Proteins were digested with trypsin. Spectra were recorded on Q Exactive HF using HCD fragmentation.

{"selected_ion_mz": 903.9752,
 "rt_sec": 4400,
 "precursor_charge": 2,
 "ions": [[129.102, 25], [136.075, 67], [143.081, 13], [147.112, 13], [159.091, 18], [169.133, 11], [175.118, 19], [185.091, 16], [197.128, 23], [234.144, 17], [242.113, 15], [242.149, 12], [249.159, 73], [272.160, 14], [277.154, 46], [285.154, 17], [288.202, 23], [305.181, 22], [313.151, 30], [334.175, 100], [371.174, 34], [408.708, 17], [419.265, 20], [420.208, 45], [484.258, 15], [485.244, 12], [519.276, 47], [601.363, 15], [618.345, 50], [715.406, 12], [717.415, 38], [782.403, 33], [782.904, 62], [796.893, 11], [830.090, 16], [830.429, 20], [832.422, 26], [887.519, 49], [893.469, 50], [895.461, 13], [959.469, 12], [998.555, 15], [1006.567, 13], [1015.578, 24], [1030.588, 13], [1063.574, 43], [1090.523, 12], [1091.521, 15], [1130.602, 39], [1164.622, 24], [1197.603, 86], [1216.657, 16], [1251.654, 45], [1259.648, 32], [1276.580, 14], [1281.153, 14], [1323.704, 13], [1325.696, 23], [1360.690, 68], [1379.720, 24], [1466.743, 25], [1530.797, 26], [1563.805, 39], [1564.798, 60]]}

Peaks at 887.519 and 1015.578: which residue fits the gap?
The gap is 128.059, which matches glutamine (Q), residue mass 128.059.

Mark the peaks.
129.10 = y1-H2O; 136.08 = immonium Y; 147.11 = y1; 234.14 = y2; 249.16 = a2; 272.16 = internal GLT; 277.15 = b2; 305.18 = y3; 334.18 = b3; 420.21 = y4; 519.28 = y5; 618.35 = y6; 717.42 = y7; 887.52 = y9; 895.46 = p-NH3²⁺; 998.56 = y10-NH3; 1015.58 = y10; 1130.60 = y11; 1259.65 = y12; 1360.69 = y13; 1530.80 = y15

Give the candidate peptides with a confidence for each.
1. YLGLTEDQGLVVVDASK (firm, 99%)
Likely interfering peptide: AAVPSGASTGIYEALELR/2 at m/z 902.97, with 143.08 = b2; 175.12 = y1; 242.15 = b3; 288.20 = y2; 601.36 = y5; 893.47 = y7; 1063.57 = y9; 1164.62 = y10; 1251.65 = y11; 1379.72 = y13; 1466.74 = y14; 1563.81 = y15